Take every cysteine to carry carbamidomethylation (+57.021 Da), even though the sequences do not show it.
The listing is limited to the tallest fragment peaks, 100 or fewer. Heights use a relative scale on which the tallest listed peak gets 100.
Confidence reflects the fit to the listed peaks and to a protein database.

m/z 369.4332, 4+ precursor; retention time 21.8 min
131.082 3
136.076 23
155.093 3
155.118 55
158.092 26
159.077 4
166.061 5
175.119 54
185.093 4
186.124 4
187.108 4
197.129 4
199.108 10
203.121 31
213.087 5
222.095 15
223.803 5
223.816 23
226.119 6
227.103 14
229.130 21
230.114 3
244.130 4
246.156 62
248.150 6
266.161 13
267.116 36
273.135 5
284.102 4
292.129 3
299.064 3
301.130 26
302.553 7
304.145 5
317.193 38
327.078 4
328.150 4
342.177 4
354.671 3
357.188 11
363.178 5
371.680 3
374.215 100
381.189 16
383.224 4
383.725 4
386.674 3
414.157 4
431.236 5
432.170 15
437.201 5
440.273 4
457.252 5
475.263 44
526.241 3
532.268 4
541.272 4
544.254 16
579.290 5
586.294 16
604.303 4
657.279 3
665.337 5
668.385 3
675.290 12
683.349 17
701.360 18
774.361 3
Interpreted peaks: int. TG-28 131.082, imm Y 136.076, y1-17 158.092, int. TG 159.077, y1 175.119, int. DP-28 185.093, int. PE-28 199.108, a2 203.121, int. DP 213.087, int. PE 227.103, y2-17 229.130, int. TGA 230.114, int. KD 244.130, y2 246.156, int. HK 266.161, int. YH-28 273.135, int. YH 301.130, y3 317.193, int. PET 328.150, y7-18(2+) 342.177, y4-17 357.188, y4 374.215, int. HKD 381.189, int. MYH 432.170, y5-18 457.252, y5 475.263, y10-18(2+) 532.268, y10(2+) 541.272, int. YHKD 544.254, y6-18 586.294, y6 604.303, y7-18 683.349, y7 701.360, b6 774.361
Putative peptide: VMYHKDPETGAAR
Chance of being right: 99%
Other possibilities: none
Modifications: none
Monoisotopic mass: 1473.7034 Da
Precursor error: +0.2 ppm
Protein match: Transmembrane 9 superfamily member (KK1_000523, A0A151SHU0)

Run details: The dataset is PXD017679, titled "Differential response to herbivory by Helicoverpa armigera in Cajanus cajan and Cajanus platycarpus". Source organism: Cajanus cajan. enzyme=trypsin. MS used: Q Exactive HF.